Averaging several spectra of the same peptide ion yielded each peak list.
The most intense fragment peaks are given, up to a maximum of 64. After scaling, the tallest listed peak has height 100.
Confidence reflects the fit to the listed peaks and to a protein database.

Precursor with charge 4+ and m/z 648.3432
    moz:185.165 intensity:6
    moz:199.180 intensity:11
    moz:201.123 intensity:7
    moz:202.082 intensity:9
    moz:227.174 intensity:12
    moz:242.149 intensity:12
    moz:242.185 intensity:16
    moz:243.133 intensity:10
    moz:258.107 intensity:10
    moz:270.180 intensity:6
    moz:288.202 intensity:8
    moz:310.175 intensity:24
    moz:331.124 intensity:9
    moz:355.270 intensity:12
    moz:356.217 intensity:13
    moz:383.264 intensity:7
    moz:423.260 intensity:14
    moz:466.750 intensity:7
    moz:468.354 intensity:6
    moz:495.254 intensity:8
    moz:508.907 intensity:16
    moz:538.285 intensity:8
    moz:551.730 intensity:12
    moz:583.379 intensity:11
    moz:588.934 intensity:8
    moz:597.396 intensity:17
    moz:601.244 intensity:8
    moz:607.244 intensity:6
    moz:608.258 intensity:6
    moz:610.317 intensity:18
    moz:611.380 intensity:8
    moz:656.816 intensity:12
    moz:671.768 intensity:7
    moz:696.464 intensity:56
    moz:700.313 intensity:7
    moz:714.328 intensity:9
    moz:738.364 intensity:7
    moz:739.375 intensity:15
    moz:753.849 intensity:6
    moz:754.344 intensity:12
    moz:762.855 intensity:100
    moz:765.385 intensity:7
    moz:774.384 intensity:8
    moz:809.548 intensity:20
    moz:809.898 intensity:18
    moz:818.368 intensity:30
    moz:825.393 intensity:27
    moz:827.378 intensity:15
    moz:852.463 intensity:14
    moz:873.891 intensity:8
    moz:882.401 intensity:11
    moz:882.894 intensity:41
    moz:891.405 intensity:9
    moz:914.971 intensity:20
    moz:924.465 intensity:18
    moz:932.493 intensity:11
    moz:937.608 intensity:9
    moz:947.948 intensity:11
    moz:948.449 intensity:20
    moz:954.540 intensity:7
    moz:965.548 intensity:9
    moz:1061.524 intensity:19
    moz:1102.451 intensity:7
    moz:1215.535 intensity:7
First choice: LKILEVLQEPDNHHVSAEDLYK
Estimated confidence: confident
PTMs: none; Molecular formula: C116H184N30O37; Matched intensity: 69%; Bond coverage: 17 of 21; From protein: Ferric uptake regulation protein (fur, P0A9A9); Protein positions: 20-41
Peak assignments: y13(2+) = 762.855, b6 = 696.464, y15-NH3(2+) = 882.894, y14-H2O(2+) = 818.368, y7 = 825.393, y2 = 310.175, b7 = 809.548, y16(2+) isotope = 948.449, y9 = 1061.524, y8 = 924.465, b5 = 597.396, y13(3+) = 508.907, b2 = 242.185, y14(2+) = 827.378, y3 = 423.260, int ILE = 356.217, y11(2+) = 656.816, int LQ = 242.149, int IL = 227.174, b3 = 355.270, y13-NH3(2+) = 754.344, int IL-CO = 199.180, y16(2+) = 947.948, y15-H2O(2+) = 882.401, int LE = 243.133, int QE = 258.107, b8 = 937.608, y15(2+) = 891.405, y12(2+) = 714.328, int PDNHH = 601.244, y4 = 538.285, int PDNHHV = 700.313, y6 = 738.364, b4 = 468.354, y13-H2O(2+) = 753.849

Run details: The sample analysed here came from Escherichia coli. Dissociation method: HCD.